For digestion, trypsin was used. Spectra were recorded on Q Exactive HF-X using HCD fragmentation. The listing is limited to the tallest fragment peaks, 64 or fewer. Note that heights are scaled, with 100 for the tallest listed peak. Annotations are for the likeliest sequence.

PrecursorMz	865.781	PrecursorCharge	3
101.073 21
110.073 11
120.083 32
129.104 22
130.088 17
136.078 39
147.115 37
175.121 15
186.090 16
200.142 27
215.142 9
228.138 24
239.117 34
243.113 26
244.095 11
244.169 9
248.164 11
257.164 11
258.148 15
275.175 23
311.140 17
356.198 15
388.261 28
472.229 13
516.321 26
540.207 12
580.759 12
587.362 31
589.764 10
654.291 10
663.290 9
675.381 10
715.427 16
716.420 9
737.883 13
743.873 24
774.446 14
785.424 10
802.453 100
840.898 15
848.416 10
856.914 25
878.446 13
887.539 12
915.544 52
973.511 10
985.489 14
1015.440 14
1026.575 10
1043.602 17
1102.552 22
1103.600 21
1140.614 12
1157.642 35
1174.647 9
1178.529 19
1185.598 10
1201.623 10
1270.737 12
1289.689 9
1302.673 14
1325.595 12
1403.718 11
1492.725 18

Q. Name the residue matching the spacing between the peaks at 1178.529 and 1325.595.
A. The gap equals 147.066 and corresponds to phenylalanine (F), which has a residue mass of 147.068.

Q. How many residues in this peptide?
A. A total of 22 residues.

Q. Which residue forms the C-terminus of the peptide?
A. Lysine (K).

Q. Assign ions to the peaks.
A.
| m/z | ion |
|---|---|
| 101.073 | Imm-Q |
| 120.083 | Imm-F |
| 129.104 | y1-H2O |
| 130.088 | y1-NH3 |
| 136.078 | Imm-Y |
| 147.115 | y1 |
| 186.090 | b2 |
| 200.142 | int. LN-CO |
| 228.138 | int. LN |
| 243.113 | int. QN |
| 244.095 | int. QD |
| 257.164 | y2-H2O |
| 258.148 | y2-NH3 |
| 275.175 | y2 |
| 356.198 | int. LNQ |
| 388.261 | y3 |
| 516.321 | y4 |
| 580.759 | b10-H2O++ |
| 587.362 | y5 |
| 589.764 | b10++ |
| 654.291 | b6-NH3 |
| 715.427 | y6 |
| 785.424 | y7-NH3 |
| 802.453 | y7 |
| 840.898 | b14++ |
| 915.544 | y8 |
| 1026.575 | y9-NH3 |
| 1043.602 | y9 |
| 1140.614 | y10-NH3 |
| 1157.642 | y10 |
| 1178.529 | b10 |
| 1270.737 | y11 |
| 1325.595 | b11 |

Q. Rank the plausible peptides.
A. GQDQNKDQTYFLNQLSQAQLQK
Conf.: secure

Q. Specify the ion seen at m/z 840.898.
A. The peak at m/z 840.898 belongs to b14++, i.e. the first 14 residues (GQDQNKDQTYFLNQ), charge 2+.